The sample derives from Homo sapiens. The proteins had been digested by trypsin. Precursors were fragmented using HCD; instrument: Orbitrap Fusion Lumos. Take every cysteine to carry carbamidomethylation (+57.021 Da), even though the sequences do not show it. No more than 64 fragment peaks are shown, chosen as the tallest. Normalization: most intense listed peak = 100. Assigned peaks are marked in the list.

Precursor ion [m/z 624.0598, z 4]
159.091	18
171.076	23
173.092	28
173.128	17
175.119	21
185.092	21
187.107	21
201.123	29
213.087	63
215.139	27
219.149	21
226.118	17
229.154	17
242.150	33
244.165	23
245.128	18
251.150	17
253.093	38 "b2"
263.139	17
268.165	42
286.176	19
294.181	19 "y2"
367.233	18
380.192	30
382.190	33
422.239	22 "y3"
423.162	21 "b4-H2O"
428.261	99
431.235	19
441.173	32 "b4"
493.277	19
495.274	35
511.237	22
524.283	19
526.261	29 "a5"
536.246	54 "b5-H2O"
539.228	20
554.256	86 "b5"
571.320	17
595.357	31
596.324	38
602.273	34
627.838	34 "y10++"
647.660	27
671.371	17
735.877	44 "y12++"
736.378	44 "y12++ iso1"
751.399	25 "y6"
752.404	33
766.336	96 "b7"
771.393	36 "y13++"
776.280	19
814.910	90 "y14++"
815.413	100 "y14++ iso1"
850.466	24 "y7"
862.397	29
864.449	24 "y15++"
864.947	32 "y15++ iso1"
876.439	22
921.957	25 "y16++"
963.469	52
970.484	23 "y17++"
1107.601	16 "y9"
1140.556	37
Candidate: HDTSLPDVSATDFEKVDLTQFK (confidence 0.99)
Formula: C110H169N27O39; Calculated mass: 2492.2071 Da; Precursor error: +1.2 ppm; Intensity explained: 44%; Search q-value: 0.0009; Protein: Ketohexokinase (KHK, P50053); Residues: 113-134; Peptide ends: one end was not made by the enzyme